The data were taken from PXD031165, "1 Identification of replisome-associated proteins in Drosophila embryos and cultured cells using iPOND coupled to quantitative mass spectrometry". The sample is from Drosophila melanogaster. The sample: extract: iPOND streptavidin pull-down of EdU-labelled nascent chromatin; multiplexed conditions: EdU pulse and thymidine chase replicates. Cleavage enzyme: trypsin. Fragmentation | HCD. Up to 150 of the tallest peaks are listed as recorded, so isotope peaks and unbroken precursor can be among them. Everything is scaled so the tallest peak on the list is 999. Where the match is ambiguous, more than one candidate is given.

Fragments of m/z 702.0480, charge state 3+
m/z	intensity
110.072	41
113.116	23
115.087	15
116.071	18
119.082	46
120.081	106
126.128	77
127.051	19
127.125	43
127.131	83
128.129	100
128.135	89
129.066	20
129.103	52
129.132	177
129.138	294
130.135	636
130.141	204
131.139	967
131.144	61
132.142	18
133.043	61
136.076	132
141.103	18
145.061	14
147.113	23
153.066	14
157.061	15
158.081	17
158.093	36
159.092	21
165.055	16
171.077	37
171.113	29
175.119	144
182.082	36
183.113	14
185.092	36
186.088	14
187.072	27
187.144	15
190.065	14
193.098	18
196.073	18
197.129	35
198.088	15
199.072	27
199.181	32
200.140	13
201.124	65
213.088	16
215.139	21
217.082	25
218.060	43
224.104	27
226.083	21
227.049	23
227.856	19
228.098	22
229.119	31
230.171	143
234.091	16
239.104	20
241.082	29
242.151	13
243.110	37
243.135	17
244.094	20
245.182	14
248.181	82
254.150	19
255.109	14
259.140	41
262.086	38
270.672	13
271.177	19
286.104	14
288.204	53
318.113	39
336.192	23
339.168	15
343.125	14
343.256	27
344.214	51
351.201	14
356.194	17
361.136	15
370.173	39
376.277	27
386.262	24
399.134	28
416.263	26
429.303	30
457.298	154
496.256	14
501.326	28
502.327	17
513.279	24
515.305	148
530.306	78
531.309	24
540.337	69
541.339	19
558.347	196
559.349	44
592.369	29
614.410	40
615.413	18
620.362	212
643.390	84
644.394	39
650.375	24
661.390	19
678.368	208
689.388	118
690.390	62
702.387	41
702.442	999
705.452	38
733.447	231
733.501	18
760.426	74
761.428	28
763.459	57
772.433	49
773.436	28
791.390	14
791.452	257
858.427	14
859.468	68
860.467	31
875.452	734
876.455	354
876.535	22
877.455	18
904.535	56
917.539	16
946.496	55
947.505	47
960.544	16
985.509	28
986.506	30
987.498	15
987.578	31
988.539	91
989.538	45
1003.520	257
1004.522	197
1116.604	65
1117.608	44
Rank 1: (+229.16)-NLTMADILGSSEINQLR, 99%
Calculated mass: 2103.1197 Da
Bond coverage: 16 of 16
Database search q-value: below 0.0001
Precursor neutral mass: 2103.122 Da
Order taken from the database: none
Matched peaks: y1 at 175.119 | y2 at 288.204 | y3 at 416.263 | y4 at 530.306 | y5 at 643.390 | y6 at 772.433 | y7 at 859.468 | y8 at 946.496 | y9 at 1003.520 | y10 at 1116.604 | b1 at 344.214 | b2 at 457.298 | b3 at 558.347 | b4 at 689.388 | b5 at 760.426 | b6 at 875.452 | b7 at 988.539 | y1-NH3 at 158.093 | y2-NH3 at 271.177 | y4-NH3 at 513.279 | y9-H2O at 985.509 | b3-H2O at 540.337 | b6-NH3 at 858.427 | a2 at 429.303 | a4 at 661.390 | a7 at 960.544 | internal GS-H2O at 127.051 | internal GS at 145.061 | internal LG at 171.113 | internal AD at 187.072 | internal LT-CO at 187.144 | internal LT-H2O at 197.129 | internal SE-H2O at 199.072 | internal DI-CO at 201.124 | internal LT at 215.139 | internal SE at 217.082 | internal DI at 229.119 | internal QL at 242.151 | internal NQ at 243.110 | internal EI at 243.135 | internal MAD at 318.113 | internal INQ at 356.194 | internal GSSE at 361.136 | whole tag at 230.171 | tag reporter at 126.128 | tag reporter at 127.125 | tag reporter at 127.131 | tag reporter at 128.129 | tag reporter at 128.135 | tag reporter at 129.132 | tag reporter at 129.138 | tag reporter at 130.135 | tag reporter at 130.141 | tag reporter at 131.139 | tag reporter at 131.144 | tag reporter isotope at 132.142 | y4 isotope at 531.309 | b3-H2O isotope at 541.339 | b3 isotope at 559.349 | y5 isotope at 644.394 | b4 isotope at 690.390 | b5 isotope at 761.428 | y6 isotope at 773.436 | y7 isotope at 860.467 | b6 isotope at 876.455 | b6 2nd isotope at 877.455 | y8 isotope at 947.505 | y9-H2O isotope at 986.506 | b7 isotope at 989.538 | y9 isotope at 1004.522 | y10 isotope at 1117.608